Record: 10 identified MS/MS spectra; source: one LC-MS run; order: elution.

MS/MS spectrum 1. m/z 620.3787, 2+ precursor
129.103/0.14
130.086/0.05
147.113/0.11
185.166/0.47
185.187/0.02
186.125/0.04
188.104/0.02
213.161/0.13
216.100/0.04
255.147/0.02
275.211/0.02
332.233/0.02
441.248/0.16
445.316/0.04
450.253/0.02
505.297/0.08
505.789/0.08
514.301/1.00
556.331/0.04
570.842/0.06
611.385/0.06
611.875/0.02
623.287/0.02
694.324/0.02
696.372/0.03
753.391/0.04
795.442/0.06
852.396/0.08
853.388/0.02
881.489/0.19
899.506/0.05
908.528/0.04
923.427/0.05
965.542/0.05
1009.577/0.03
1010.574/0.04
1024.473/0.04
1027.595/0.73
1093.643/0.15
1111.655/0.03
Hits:
#1 VIPAREELGKK (99%)
Formula: C55H98N16O16 | Theoretical neutral mass: 1238.7347 Da | Precursor error: +6.6 ppm | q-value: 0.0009 | Neutral mass: 1238.743 Da
Peaks accounted for: 147.11 -> y1 | 275.21 -> y2 | 332.23 -> y3 | 445.32 -> y4 | 1027.60 -> y9 | 514.30 -> y9^2 | 570.84 -> y10^2 | 213.16 -> b2 | 795.44 -> b7 | 908.53 -> b8 | 965.54 -> b9 | 1093.64 -> b10 | 129.10 -> y1-18 | 130.09 -> y1-17 | 1009.58 -> y9-18 | 1010.57 -> y9-17 | 505.30 -> y9-18^2 | 505.79 -> y9-17^2 | 185.17 -> a2 | 186.13 -> int GK | 696.37 -> int PAREEL

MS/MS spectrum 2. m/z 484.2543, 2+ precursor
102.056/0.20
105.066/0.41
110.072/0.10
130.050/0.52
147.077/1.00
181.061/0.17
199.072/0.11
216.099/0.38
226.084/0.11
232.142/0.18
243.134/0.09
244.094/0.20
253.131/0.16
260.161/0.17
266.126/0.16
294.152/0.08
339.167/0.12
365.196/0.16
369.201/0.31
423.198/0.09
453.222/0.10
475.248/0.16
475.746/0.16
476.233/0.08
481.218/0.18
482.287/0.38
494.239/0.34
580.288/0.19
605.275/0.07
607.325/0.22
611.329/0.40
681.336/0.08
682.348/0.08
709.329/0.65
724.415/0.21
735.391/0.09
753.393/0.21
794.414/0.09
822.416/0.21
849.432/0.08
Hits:
#1 ENLELHGR (99%)
Formula: C40H66N14O14 | Theoretical neutral mass: 966.4883 Da | Precursor error: +5.9 ppm | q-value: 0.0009 | Neutral mass: 966.494 Da
Peaks accounted for: 232.14 -> y2 | 369.20 -> y3 | 482.29 -> y4 | 611.33 -> y5 | 724.42 -> y6 | 244.09 -> b2 | 226.08 -> b2-18 | 339.17 -> b3-18 | 102.06 -> a1 | 216.10 -> a2 | 475.25 -> precursor-18^2 | 475.75 -> precursor-17^2 | 110.07 -> immonium H

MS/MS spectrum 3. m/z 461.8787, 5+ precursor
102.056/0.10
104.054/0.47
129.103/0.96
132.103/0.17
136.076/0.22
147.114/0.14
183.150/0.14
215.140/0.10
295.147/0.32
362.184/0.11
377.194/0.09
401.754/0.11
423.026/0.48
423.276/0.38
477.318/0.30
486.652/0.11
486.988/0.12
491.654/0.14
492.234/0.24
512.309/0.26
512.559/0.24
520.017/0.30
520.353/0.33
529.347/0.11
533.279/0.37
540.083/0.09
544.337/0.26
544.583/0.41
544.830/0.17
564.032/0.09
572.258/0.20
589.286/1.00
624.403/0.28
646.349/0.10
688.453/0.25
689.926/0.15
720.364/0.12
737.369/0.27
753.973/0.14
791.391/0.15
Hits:
#1 MKIRPLGERVVVKPLPSEEK (90%)
Formula: C103H181N29O28S | Theoretical neutral mass: 2304.3352 Da | Precursor error: +9.5 ppm | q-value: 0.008 | Neutral mass: 2304.357 Da
Peaks accounted for: 147.11 -> y1 | 492.23 -> y4 | 589.29 -> y5 | 295.15 -> y5^2 | 689.93 -> b12^2 | 753.97 -> b13^2 | 129.10 -> y1-18 | 572.26 -> y5-17 | 512.31 -> b4-17 | 102.06 -> immonium E | 104.05 -> immonium M

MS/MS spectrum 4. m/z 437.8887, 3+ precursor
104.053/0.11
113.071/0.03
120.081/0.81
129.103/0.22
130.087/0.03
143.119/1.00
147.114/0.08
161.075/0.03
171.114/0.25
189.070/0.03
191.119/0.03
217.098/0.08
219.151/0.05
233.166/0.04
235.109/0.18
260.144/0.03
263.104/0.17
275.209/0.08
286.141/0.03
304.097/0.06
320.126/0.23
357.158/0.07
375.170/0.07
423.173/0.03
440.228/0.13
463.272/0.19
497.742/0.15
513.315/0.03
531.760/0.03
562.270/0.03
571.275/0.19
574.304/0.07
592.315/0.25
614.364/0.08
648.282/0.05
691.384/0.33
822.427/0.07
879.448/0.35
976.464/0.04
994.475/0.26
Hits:
#1 AVFDGMVEGMKK (99%)
Formula: C57H94N14O17S2 | Theoretical neutral mass: 1310.6363 Da | Precursor error: +6.1 ppm | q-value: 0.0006 | Neutral mass: 1310.644 Da
Peaks accounted for: 147.11 -> y1 | 275.21 -> y2 | 463.27 -> y4 | 592.32 -> y5 | 691.38 -> y6 | 822.43 -> y7 | 879.45 -> y8 | 440.23 -> y8^2 | 994.48 -> y9 | 497.74 -> y9^2 | 571.28 -> y10^2 | 171.11 -> b2 | 129.10 -> y1-18 | 130.09 -> y1-17 | 574.30 -> y5-18 | 976.46 -> y9-18 | 562.27 -> y10-18^2 | 143.12 -> a2 | 161.08 -> int GM-28 | 189.07 -> int GM | 235.11 -> int FD-28 | 260.14 -> int MK | 263.10 -> int FD | 286.14 -> int VEG | 304.10 -> int DGM | 320.13 -> int FDG | 104.05 -> immonium M | 120.08 -> immonium F

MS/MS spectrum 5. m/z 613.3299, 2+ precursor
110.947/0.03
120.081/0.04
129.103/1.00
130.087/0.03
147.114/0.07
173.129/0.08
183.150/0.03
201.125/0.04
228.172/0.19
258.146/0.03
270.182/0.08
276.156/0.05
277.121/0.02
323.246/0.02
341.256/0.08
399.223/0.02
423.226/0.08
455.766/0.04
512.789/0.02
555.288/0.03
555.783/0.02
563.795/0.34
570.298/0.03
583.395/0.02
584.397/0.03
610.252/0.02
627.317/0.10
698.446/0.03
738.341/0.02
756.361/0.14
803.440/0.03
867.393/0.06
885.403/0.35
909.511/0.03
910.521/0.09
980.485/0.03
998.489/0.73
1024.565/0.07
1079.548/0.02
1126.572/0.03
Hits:
#1 VKIEEGFFEK (99%)
Formula: C58H88N12O17 | Theoretical neutral mass: 1224.6390 Da | Precursor error: +5.1 ppm | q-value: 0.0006 | Neutral mass: 1224.645 Da
Peaks accounted for: 147.11 -> y1 | 276.16 -> y2 | 423.23 -> y3 | 570.30 -> y4 | 627.32 -> y5 | 756.36 -> y6 | 885.40 -> y7 | 998.49 -> y8 | 563.80 -> y9^2 | 228.17 -> b2 | 341.26 -> b3 | 803.44 -> b7 | 1079.55 -> b9 | 129.10 -> y1-18 | 130.09 -> y1-17 | 258.15 -> y2-18 | 867.39 -> y7-18 | 980.49 -> y8-18 | 555.29 -> y9-17^2 | 323.25 -> b3-18 | 277.12 -> int FE | 120.08 -> immonium F

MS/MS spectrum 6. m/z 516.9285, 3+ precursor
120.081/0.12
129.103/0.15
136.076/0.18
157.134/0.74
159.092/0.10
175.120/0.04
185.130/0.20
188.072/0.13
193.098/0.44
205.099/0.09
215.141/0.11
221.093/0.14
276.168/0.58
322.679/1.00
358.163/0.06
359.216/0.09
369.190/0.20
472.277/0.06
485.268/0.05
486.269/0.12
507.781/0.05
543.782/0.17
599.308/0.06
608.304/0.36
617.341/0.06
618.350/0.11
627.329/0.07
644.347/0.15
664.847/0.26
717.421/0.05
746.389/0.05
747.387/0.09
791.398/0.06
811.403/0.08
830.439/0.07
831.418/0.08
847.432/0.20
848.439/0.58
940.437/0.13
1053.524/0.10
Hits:
#1 GYIEDVIDPRDTR (99%)
Formula: C66H105N19O24 | Theoretical neutral mass: 1547.7580 Da | Precursor error: +3.7 ppm | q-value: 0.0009 | Neutral mass: 1547.764 Da
Peaks accounted for: 175.12 -> y1 | 276.17 -> y2 | 644.35 -> y5 | 322.68 -> y5^2 | 486.27 -> y8^2 | 543.78 -> y9^2 | 608.30 -> y10^2 | 664.85 -> y11^2 | 221.09 -> b2 | 627.33 -> y5-17 | 193.10 -> a2 | 358.16 -> int IED | 369.19 -> int DPR | 136.08 -> immonium Y

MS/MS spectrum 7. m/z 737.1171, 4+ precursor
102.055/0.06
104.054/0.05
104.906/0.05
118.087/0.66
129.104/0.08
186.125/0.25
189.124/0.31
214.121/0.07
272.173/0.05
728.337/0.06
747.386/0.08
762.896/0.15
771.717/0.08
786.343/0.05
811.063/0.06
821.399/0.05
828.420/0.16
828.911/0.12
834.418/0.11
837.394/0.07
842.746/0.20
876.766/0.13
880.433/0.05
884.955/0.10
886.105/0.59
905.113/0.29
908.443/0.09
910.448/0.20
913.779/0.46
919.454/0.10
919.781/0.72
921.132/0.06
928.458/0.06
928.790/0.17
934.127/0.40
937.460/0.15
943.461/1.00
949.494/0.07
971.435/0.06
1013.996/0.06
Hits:
#1 NVDGREDVLERLQMLEEERTNETAV (90%)
Formula: C120H201N37O47S | Theoretical neutral mass: 2944.4196 Da | Precursor error: +6.7 ppm | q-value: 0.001 | Neutral mass: 2944.439 Da
Peaks accounted for: 118.09 -> y1 | 189.12 -> y2 | 919.45 -> y8 | 214.12 -> b2 | 786.34 -> b7 | 762.90 -> b13^2 | 828.42 -> b14^2 | 884.96 -> b15^2 | 1014.00 -> b17^2 | 886.11 -> b22^3 | 919.78 -> b23^3 | 943.46 -> b24^3 | 186.13 -> a2 | 102.06 -> immonium E | 104.05 -> immonium M

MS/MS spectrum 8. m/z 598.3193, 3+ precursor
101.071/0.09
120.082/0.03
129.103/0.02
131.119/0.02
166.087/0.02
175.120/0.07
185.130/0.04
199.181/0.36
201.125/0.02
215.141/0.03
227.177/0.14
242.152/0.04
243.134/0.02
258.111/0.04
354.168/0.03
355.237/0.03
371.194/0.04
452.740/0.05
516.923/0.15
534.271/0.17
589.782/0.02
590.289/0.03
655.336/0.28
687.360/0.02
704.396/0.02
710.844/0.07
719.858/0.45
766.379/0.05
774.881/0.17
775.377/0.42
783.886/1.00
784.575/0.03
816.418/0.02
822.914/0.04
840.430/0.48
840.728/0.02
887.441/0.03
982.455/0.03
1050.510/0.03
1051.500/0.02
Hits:
#1 ILQELEYAEEIMRR (99%)
Formula: C78H129N21O25S | Theoretical neutral mass: 1791.9189 Da | Precursor error: +9.6 ppm | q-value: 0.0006 | Neutral mass: 1791.936 Da
Peaks accounted for: 175.12 -> y1 | 704.40 -> y5 | 452.74 -> y7^2 | 534.27 -> y8^2 | 655.34 -> y10^2 | 719.86 -> y11^2 | 783.89 -> y12^2 | 840.43 -> y13^2 | 227.18 -> b2 | 355.24 -> b3 | 687.36 -> y5-17 | 887.44 -> y7-17 | 1050.51 -> y8-17 | 589.78 -> y9-18^2 | 774.88 -> y12-18^2 | 775.38 -> y12-17^2 | 199.18 -> a2 | 215.14 -> int EL-28 | 242.15 -> int LQ | 243.13 -> int EL | 258.11 -> int QE | 371.19 -> int LQE | 101.07 -> immonium Q | 590.29 -> y9-18^2+i

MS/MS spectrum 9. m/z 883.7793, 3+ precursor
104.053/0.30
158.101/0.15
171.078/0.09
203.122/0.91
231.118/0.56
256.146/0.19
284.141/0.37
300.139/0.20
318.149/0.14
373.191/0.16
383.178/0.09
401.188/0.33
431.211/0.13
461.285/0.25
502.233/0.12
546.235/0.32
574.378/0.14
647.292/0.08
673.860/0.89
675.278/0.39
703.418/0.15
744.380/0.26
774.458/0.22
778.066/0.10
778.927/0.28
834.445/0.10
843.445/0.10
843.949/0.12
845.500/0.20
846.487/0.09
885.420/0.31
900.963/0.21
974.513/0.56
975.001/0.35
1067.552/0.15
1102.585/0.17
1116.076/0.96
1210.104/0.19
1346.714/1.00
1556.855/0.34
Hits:
#1 MVSTPWFDEPIPFQEAAEIGTRK (99%)
Formula: C121H181N29O36S | Theoretical neutral mass: 2648.2945 Da | Precursor error: +8.1 ppm | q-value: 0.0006 | Neutral mass: 2648.316 Da
Peaks accounted for: 461.29 -> y4 | 574.38 -> y5 | 703.42 -> y6 | 774.46 -> y7 | 845.50 -> y8 | 974.51 -> y9 | 1102.59 -> y10 | 1346.71 -> y12 | 673.86 -> y12^2 | 1556.86 -> y14 | 778.93 -> y14^2 | 843.45 -> y15^2 | 900.96 -> y16^2 | 1067.55 -> y18^2 | 1116.08 -> y19^2 | 778.07 -> y20^3 | 1210.10 -> y21^2 | 231.12 -> b2 | 318.15 -> b3 | 834.45 -> y15-18^2 | 300.14 -> b3-18 | 401.19 -> b4-18 | 203.12 -> a2 | 256.15 -> int PW-28 | 284.14 -> int PW | 373.19 -> int PFQ | 431.21 -> int PWF | 502.23 -> int PFQE | 546.24 -> int PWFD | 675.28 -> int PWFDE | 104.05 -> immonium M | 843.95 -> y15^2+i

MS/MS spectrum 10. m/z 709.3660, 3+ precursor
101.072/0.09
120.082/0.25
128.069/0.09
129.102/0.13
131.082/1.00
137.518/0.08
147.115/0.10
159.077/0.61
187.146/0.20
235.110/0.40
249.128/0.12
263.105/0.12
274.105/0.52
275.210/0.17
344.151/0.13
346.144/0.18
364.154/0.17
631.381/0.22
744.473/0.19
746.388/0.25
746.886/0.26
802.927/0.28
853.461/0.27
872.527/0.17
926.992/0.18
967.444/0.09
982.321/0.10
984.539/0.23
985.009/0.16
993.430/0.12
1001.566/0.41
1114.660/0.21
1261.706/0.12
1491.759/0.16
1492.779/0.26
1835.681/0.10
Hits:
#1 SADFTLDDFLEQLQEVKK (99%)
Formula: C95H148N22O33 | Theoretical neutral mass: 2125.0579 Da | Precursor error: +8.6 ppm | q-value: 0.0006 | Neutral mass: 2125.076 Da
Peaks accounted for: 147.12 -> y1 | 275.21 -> y2 | 631.38 -> y5 | 744.47 -> y6 | 872.53 -> y7 | 1001.57 -> y8 | 1114.66 -> y9 | 1261.71 -> y10 | 1491.76 -> y12 | 746.39 -> y12^2 | 802.93 -> y13^2 | 853.46 -> y14^2 | 926.99 -> y15^2 | 159.08 -> b2 | 274.11 -> b3 | 129.10 -> y1-18 | 984.54 -> y8-17 | 131.08 -> a2 | 235.11 -> int DF-28 | 263.11 -> int DF | 346.14 -> int DFT-18 | 364.15 -> int DFT | 101.07 -> immonium Q | 120.08 -> immonium F | 746.89 -> y12^2+i

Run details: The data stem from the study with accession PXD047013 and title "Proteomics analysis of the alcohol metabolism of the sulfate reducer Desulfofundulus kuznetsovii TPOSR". This sample is of Desulfofundulus sp. TPOSR origin. The study asks which enzymes a newly isolated thermophilic sulfate reducer uses to oxidise methanol, since its methyl transferase operon is incomplete. Cells were grown with sulfate and methanol, ethanol or lactate as electron donor, in medium with or without cobalt and vitamin B12, and whole-cell proteomes were compared by label-free quantification. The sample was digested using trypsin. Instrument used: Orbitrap Exploris 480. Fragmentation used: HCD.